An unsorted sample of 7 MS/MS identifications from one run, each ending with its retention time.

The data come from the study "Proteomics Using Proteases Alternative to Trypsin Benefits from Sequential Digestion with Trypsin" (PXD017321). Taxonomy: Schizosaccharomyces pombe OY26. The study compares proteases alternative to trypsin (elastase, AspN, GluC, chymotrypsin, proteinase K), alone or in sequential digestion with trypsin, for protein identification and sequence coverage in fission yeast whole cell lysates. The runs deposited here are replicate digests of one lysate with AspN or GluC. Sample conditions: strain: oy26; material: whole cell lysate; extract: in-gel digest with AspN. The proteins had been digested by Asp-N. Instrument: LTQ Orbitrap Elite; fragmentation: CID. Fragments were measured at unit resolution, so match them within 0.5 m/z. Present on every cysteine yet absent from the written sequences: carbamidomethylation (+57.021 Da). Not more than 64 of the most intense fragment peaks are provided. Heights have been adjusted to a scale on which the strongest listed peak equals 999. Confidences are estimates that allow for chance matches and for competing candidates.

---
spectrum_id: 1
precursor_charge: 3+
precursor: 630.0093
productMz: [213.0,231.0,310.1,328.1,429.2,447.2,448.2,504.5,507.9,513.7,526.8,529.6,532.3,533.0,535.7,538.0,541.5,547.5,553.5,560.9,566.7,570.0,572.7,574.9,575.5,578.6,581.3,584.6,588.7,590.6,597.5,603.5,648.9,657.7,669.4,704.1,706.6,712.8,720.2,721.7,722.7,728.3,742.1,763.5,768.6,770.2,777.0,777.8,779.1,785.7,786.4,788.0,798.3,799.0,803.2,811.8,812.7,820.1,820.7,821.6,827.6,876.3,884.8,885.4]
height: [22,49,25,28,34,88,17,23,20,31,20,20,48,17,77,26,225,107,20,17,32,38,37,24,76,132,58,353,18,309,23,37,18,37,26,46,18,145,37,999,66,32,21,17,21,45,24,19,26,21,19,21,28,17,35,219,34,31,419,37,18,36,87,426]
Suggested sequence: (+42.01)-SALNKIVKRSSSQPTET
Match confidence: high, 99%
Interpreted peaks: 429.2 = y4-H2O, 447.2 = y4, 448.2 = y4 isotope, 526.8 = b9++, 541.5 = b15-H2O+++, 547.5 = b15+++, 590.6 = b16+++, 669.4 = b6, 712.8 = b13-H2O++ or b13-NH3++, 721.7 = b13++, 768.6 = b7, 788.0 = y14++, 811.8 = b15-H2O++, 820.7 = b15++, 885.4 = b16++
Recorded at 59.3 min

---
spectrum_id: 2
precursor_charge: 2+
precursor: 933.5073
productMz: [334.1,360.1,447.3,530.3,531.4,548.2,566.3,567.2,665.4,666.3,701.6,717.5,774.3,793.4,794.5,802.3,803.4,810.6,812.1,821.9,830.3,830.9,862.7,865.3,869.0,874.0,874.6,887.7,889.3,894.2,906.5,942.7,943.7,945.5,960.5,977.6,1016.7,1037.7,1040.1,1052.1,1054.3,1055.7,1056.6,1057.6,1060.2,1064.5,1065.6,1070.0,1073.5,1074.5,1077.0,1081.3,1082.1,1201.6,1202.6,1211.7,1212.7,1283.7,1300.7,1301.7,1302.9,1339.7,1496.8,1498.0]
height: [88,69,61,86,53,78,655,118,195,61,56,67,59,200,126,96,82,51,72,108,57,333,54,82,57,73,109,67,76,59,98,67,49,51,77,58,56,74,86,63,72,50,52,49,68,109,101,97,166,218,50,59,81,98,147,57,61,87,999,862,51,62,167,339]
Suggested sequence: DLQGLQFSALKVPVYST
Match confidence: high, 99%
Interpreted peaks: 548.2 = y5-H2O, 566.3 = y5, 567.2 = y5 isotope, 665.4 = y6, 666.3 = y6 isotope, 793.4 = y7, 794.5 = y7 isotope, 802.3 = b7, 830.9 = b15++, 874.0 = b16++, 889.3 = b8, 906.5 = y8, 977.6 = y9, 1055.7 = b10-H2O, 1056.6 = b10-NH3, 1064.5 = y10, 1073.5 = b10, 1201.6 = b11, 1211.7 = y11, 1283.7 = b12-NH3, 1300.7 = b12, 1301.7 = b12 isotope, 1339.7 = y12, 1496.8 = b14
Recorded at 110.2 min

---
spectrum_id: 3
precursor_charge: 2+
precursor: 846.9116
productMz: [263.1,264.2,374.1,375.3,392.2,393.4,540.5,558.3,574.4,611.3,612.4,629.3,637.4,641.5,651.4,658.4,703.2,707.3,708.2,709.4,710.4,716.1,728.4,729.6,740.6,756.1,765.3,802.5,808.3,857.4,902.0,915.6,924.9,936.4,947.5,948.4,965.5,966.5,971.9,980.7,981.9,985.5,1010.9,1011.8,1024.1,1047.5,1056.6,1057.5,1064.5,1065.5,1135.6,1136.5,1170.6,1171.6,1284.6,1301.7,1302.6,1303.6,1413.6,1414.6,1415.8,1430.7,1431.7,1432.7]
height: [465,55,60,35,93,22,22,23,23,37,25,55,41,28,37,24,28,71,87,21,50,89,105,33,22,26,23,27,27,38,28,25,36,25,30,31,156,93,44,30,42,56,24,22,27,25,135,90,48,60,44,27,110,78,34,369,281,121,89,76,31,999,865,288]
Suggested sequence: DLVTEAVEKANMEPF
Match confidence: high, 99%
Interpreted peaks: 263.1 = y2, 374.1 = y3-H2O, 392.2 = y3, 393.4 = y3 isotope, 558.3 = b5, 611.3 = b6-H2O, 629.3 = b6, 708.2 = y6, 709.4 = y6 isotope, 710.4 = b7-H2O, 716.1 = b13++, 728.4 = b7, 857.4 = b8, 947.5 = y8-H2O, 948.4 = y8-NH3, 965.5 = y8, 966.5 = y8 isotope, 985.5 = b9, 1047.5 = y9-NH3, 1056.6 = b10, 1057.5 = b10 isotope, 1064.5 = y9, 1135.6 = y10, 1136.5 = y10 isotope, 1170.6 = b11, 1171.6 = b11 isotope, 1284.6 = b12-NH3, 1301.7 = b12, 1302.6 = b12 isotope, 1413.6 = b13-NH3, 1414.6 = b13-NH3 isotope, 1430.7 = b13, 1431.7 = b13 isotope
Recorded at 108.6 min

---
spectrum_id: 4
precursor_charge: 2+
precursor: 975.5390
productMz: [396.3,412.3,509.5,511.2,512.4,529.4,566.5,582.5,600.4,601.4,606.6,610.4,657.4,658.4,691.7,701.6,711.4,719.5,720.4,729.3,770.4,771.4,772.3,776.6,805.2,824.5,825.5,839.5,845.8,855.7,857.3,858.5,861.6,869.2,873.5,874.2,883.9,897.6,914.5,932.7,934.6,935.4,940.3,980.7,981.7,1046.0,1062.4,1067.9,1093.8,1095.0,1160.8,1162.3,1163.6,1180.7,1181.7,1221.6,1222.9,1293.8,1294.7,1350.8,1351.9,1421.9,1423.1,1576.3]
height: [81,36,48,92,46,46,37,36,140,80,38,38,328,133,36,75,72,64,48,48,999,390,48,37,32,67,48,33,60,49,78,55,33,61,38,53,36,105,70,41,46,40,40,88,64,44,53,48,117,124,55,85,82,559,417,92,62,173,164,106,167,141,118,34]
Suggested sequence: DVQSVAEQLPILGPKIGW
Match confidence: high, 98%
Interpreted peaks: 412.3 = b4-H2O, 511.2 = b5-H2O, 529.4 = b5, 600.4 = b6 or y5, 657.4 = y6, 658.4 = y6 isotope, 711.4 = b7-H2O, 729.3 = b7, 770.4 = y7, 771.4 = y7 isotope, 839.5 = b8-H2O, 980.7 = y9, 981.7 = y9 isotope, 1093.8 = y10, 1180.7 = b11, 1181.7 = b11 isotope, 1221.6 = y11, 1293.8 = b12, 1294.7 = b12 isotope, 1350.8 = y12 or b13, 1421.9 = y13, 1423.1 = y13 isotope
Recorded at 119.8 min

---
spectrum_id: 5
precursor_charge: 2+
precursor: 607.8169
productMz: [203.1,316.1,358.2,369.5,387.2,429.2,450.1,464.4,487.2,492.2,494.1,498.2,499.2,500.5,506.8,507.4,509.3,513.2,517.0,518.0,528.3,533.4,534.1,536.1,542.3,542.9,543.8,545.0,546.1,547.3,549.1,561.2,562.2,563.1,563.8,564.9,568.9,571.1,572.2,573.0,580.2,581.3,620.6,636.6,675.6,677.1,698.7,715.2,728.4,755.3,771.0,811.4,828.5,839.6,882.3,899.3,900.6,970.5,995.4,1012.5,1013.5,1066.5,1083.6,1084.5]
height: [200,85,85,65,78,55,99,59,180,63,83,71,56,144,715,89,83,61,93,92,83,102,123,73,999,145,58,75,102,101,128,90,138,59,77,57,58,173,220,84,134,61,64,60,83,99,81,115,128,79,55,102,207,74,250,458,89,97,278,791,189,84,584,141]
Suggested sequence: DELENNLALAI
Match confidence: high, 99%
Interpreted peaks: 203.1 = y2, 316.1 = y3, 358.2 = b3, 387.2 = y4, 487.2 = b4, 500.5 = y5, 715.2 = b6, 728.4 = y7, 811.4 = b7-NH3, 882.3 = b8-NH3, 899.3 = b8, 970.5 = y9, 995.4 = b9-NH3, 1012.5 = b9, 1013.5 = b9 isotope, 1066.5 = b10-NH3, 1083.6 = b10, 1084.5 = b10 isotope
Recorded at 115.6 min

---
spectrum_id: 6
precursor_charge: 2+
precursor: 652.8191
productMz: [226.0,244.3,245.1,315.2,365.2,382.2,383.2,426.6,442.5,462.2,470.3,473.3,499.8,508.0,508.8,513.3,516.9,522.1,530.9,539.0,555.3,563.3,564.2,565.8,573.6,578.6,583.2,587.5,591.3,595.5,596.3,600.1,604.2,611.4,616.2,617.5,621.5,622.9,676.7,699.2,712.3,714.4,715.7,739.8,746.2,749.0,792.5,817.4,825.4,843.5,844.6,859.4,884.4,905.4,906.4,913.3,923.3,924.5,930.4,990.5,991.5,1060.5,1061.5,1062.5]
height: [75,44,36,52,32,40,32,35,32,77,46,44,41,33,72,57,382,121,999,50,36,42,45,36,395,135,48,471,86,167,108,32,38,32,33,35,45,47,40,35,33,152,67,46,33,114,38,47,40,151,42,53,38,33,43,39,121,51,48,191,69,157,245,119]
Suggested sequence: DKAFESNMHII
Match confidence: high, 99%
Interpreted peaks: 226.0 = b2-H2O, 244.3 = b2, 315.2 = b3, 382.2 = y3, 462.2 = b4, 513.3 = y4, 530.9 = b9++, 563.3 = a5, 587.5 = b10++, 591.3 = b5, 595.5 = y10++, 714.4 = y6, 825.4 = y7-H2O, 843.5 = y7, 844.6 = y7 isotope, 905.4 = b8-H2O, 906.4 = b8-NH3, 923.3 = b8, 924.5 = b8 isotope, 990.5 = y8, 991.5 = y8 isotope, 1060.5 = b9, 1061.5 = y9, 1062.5 = y9 isotope
Recorded at 71.9 min

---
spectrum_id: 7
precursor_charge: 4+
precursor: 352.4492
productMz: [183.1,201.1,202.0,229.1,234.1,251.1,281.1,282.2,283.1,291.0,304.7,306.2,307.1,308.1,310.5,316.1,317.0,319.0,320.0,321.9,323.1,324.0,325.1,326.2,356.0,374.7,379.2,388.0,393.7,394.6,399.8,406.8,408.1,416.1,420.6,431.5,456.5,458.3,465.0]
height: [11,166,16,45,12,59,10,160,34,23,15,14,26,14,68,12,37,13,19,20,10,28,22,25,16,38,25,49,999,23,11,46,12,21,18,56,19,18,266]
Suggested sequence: DILHPGKANISKN
Match confidence: fairly high, 85%
Also possible: DILHPGKANLSKN (very low, 15%)
Mass alone cannot separate the I and L versions.
Interpreted peaks under the best match: 201.1 = a2, 229.1 = b2, 393.7 = y11+++, 465.0 = y9++ or b9-H2O++
Recorded at 47.7 min